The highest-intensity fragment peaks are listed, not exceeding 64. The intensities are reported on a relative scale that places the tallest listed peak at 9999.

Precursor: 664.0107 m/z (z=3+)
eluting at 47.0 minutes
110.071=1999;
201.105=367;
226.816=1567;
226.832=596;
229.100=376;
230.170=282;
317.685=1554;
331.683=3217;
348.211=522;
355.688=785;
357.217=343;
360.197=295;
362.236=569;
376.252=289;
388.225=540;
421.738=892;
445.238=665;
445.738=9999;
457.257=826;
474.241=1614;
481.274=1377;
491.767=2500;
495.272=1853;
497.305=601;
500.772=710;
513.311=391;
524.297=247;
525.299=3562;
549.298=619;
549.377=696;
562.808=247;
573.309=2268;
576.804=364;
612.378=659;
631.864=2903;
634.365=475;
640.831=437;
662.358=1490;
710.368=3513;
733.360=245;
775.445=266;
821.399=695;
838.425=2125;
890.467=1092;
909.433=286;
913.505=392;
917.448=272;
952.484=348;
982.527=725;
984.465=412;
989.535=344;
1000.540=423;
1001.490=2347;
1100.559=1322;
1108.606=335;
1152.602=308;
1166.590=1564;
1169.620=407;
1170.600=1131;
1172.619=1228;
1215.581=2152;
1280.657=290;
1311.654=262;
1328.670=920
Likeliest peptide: [TMTpro]-GYHLDVYQHVNNAR (99%)
PTMs: a TMTpro tag on the N-terminus; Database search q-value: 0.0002; Measured neutral mass: 1989.010 Da; Stretches of unproven order: N12-R14
Assignments: 110.071 (Imm-H); 331.683 (b(3)^2); 355.688 (y(6)^2); 360.197 (y(3)); 362.236 (b(1)); 388.225 (b(4)^2); 445.738 (b(5)^2); 474.241 (y(4)); 495.272 (b(6)^2); 497.305 (a(2)); 525.299 (b(2)); 573.309 (y(5)); 576.804 (b(7)^2); 634.365 (a(3)); 640.831 (b(8)^2); 662.358 (b(3)); 710.368 (y(6)); 775.445 (b(4)); 821.399 (y(7)-17); 838.425 (y(7)); 890.467 (b(5)); 984.465 (y(8)-17); 989.535 (b(6)); 1001.490 (y(8)); 1100.559 (y(9)); 1152.602 (b(7)); 1215.581 (y(10)); 1280.657 (b(8)); 1311.654 (y(11)-17); 1328.670 (y(11))

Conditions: Enzyme used for proteolysis: trypsin. Instrument used: Orbitrap Fusion Lumos.